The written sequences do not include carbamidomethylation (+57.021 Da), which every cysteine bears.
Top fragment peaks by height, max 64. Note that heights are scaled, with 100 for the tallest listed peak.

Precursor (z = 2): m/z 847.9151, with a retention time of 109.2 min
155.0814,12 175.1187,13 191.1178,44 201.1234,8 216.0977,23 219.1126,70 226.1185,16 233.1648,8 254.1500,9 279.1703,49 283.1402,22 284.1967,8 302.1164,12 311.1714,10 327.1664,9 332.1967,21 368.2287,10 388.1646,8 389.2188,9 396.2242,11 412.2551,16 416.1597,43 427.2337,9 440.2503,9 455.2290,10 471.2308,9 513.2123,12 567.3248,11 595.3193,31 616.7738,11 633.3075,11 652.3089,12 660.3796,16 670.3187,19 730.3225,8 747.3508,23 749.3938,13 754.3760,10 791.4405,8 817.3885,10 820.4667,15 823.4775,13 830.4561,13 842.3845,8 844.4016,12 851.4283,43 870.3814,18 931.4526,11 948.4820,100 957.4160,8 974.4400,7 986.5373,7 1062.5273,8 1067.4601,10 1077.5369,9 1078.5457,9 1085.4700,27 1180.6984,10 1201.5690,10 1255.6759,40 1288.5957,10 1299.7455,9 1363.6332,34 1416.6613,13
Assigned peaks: 279.1703 -> y2 | 754.3760 -> y6 | 851.4283 -> y7 | 948.4820 -> y8 | 1062.5273 -> y9 | 1363.6332 -> y12 | 219.1126 -> b2 | 332.1967 -> b3 | 633.3075 -> b6 | 747.3508 -> b7 | 844.4016 -> b8 | 1201.5690 -> b11 | 1288.5957 -> b12 | 1416.6613 -> b13 | 389.2188 -> y3-H2O | 931.4526 -> y8-NH3 | 427.2337 -> b4-H2O | 730.3225 -> b7-NH3 | 191.1178 -> a2 | 216.0977 -> int SQ | 302.1164 -> int P(ox)GM | 416.1597 -> int P(ox)GMN | 455.2290 -> int PPPY | 513.2123 -> int P(ox)GMNP | 670.3187 -> int PPPYSQ
Suggested sequence: AFLP(ox)GMNPPPYSQFL
ID confidence: 0.95
Not ruled out: AFLPGM(ox)NPPPYSQFL - 0.05
Same sequence; the site is what is uncertain.
Molecular formula: C81H115N17O21S | Calculated monoisotopic mass: 1693.8174 Da | Error: -1.0 ppm | Observed mass: 1693.816 Da | Termini: one end was not made by the enzyme | Residues the ladder does not order: A1-F2, P4-M6, P10-Y11, F14-L15

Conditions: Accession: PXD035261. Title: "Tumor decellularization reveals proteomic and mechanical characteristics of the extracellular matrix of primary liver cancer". Organism of origin: Homo sapiens. The digesting enzyme was trypsin. Setup: Orbitrap Fusion Lumos, HCD.